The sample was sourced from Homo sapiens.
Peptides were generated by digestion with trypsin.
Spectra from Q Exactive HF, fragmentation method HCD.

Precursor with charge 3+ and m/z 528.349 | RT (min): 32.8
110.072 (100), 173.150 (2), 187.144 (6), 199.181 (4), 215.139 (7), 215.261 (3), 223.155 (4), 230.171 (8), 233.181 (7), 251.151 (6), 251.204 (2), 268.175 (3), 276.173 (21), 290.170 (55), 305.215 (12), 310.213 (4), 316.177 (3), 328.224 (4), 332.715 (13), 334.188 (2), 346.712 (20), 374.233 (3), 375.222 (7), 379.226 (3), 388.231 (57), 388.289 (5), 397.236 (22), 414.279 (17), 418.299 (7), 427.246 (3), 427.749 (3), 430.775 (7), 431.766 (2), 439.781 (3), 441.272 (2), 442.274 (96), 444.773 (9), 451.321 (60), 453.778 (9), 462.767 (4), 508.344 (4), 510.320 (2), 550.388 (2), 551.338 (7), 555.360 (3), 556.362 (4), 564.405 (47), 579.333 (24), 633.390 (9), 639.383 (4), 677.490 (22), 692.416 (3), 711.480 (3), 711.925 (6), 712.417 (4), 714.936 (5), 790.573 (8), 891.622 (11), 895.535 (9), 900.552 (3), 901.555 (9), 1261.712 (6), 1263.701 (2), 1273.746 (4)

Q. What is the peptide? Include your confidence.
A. [TMTpro]-HHLTLLLK[TMTpro]
Certainty: secure, 99%

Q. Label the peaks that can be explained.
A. immonium H 110.072; int(LT-CO) 187.144; int(LT) 215.139; int(HL-CO) 223.155; int(HL) 251.151; b2++ 290.170; tag ion 305.215; int(LTL-H2O) 310.213; int(LTL) 328.224; b3++ 346.712; b4-H2O++ 388.231; b4++ 397.236; a1 414.279; b1 442.274; b5-H2O++ 444.773; y1 451.321; b5++ 453.778; b6++ 510.320; a2 551.338; y2 564.405; b2 579.333; y3 677.490; b3 692.416; y4 790.573; y5 891.622

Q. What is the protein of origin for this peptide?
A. Nuclear receptor-binding protein (NRBP1, Q9UHY1), residues 460 to 467.

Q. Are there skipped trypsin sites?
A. No, none.